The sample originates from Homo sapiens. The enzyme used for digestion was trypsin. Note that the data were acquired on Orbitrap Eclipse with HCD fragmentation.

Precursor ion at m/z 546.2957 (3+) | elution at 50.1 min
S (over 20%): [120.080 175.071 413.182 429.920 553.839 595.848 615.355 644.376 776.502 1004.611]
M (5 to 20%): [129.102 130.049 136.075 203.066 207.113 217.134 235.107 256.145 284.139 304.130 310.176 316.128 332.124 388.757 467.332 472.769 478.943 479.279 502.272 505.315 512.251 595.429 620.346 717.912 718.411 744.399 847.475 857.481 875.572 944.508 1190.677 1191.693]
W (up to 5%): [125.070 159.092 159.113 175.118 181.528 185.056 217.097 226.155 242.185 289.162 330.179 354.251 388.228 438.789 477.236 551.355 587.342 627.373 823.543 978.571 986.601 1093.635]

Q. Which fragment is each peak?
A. 310.176 [y2] | 551.355 [y4] | 776.502 [y6] | 388.757 [y6++] | 875.572 [y7] | 1004.611 [y8] | 595.848 [y9++] | 644.376 [y10++] | 429.920 [y10+++] | 717.912 [y11++] | 478.943 [y11+++] | 203.066 [b2] | 986.601 [y8-H2O] | 587.342 [y9-NH3++] | 185.056 [b2-H2O] | 332.124 [b3-H2O] | 175.071 [a2] | 207.113 [internal SF-CO] | 217.097 [internal SF-H2O] | 226.155 [internal PK] | 235.107 [internal SF] | 242.185 [internal KL] | 256.145 [internal PW-CO] | 284.139 [internal PW] | 316.128 [internal WE] | 354.251 [internal PKK] | 413.182 [internal PWE] | 467.332 [internal PKKL] | 512.251 [internal PWEV] | 595.429 [internal PKKLK] | 120.080 [Imm-F] | 136.075 [Imm-Y] | 159.092 [Imm-W] | 718.411 [y11++ 13C]

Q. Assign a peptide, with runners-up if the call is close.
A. DSFPWEVPKKLKY
Conf.: firm, 99%